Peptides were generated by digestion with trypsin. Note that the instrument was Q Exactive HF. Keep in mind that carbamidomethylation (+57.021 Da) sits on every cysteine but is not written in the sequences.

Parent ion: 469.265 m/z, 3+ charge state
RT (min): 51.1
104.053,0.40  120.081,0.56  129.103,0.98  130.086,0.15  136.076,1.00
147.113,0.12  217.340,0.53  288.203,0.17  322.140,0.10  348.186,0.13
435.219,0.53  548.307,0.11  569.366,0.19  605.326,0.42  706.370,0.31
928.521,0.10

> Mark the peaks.
y1-H2O = 129.103, y5 = 435.219, y7 = 605.326, immonium M = 104.053, y8 = 706.370, b5 = 569.366, y1-NH3 = 130.086, y4 = 348.186, y1 = 147.113, y6 = 548.307

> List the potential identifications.
DKLIVMTGLSGSGK
Assignment confidence: 90%

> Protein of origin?
UvrABC system protein A (uvrA, P72481), residues 25 to 38.

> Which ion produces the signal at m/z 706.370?
The ion y8 accounts for m/z 706.370: the last 8 residues (TGLSGSGK), charge 1+.

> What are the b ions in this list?
b5.